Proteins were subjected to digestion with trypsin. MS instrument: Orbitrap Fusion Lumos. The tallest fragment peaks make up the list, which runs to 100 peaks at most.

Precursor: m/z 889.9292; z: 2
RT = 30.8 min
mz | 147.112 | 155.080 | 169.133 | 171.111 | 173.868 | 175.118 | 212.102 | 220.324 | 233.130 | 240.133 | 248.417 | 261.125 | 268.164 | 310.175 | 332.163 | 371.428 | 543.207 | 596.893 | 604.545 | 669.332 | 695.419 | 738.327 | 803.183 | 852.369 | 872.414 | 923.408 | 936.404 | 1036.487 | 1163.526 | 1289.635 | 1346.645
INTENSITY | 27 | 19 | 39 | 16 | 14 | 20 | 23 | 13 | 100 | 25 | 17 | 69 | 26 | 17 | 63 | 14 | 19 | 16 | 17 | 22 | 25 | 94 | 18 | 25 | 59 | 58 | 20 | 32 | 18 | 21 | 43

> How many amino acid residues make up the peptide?
It has 17 residues.

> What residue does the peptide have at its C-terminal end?
K = lysine.

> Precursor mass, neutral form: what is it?
By the relation M = (m/z − 1.00728) × 2, M is 1777.844 Da.

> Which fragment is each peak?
{"147.112": "y1 +K", "310.175": "y2 +Y", "738.327": "y6", "852.369": "y7 +N", "923.408": "y8 +A", "1036.487": "y9 +I", "1289.635": "y12 +PGV", "1346.645": "y13 +G", "261.125": "b2 +M(ox)I", "332.163": "b3 +A", "268.164": "b3-CH4SO", "233.130": "a2", "155.080": "int(GP)", "212.102": "int(NP)"}

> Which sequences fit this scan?
1. M(ox)IATGPGVIANPSDEYK, probability 0.99

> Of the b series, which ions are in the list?
b2 and b3.

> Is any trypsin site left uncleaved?
Missed sites: 0.

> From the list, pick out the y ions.
y1, y2, y6, y7, y8, y9, y12 and y13.